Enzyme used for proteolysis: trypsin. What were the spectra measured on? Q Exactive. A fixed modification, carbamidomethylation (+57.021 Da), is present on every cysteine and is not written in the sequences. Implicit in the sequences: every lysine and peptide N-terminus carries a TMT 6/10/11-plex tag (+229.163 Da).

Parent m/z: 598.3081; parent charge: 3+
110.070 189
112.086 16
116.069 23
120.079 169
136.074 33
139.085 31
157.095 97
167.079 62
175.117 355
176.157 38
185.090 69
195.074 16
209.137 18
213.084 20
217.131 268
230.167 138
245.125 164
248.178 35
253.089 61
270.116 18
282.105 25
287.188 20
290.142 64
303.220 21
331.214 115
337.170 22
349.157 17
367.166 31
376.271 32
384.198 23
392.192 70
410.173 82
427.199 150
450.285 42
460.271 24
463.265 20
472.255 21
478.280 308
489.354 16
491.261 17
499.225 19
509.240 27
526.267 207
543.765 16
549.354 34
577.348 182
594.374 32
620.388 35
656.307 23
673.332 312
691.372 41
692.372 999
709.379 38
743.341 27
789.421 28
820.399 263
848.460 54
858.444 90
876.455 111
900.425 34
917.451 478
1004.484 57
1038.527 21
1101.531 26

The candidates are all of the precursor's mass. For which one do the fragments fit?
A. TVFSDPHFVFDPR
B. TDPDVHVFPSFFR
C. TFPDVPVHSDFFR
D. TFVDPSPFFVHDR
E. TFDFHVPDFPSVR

Best fit: D

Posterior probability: 99%
Peak annotations:
y1	175.12
y2	290.14
y3	427.20
y4	526.27
y5	673.33
y5++	337.17
y6	820.40
y7	917.45
y8	1004.48
y9	1101.53
b1	331.21
b2	478.28
b3	577.35
b4	692.37
b5	789.42
b6	876.46
y3-NH3	410.17
y4-NH3	509.24
y5-NH3	656.31
y7-NH3	900.43
b2-H2O	460.27
b6-H2O	858.44
a1	303.22
a2	450.29
a3	549.35
a6	848.46
int(PS-CO)	157.10
int(PS-H2O)	167.08
int(PS)	185.09
int(DP)	213.08
int(PF-CO)	217.13
int(PF)	245.13
int(HD)	253.09
int(FVH)	384.20
int(PFF)	392.19
int(PFFV)	491.26
int(FVHD)	499.23
int(PFFVHD)	743.34
imm H	110.07
imm R-NH3	112.09
imm F	120.08
cleaved tag	230.17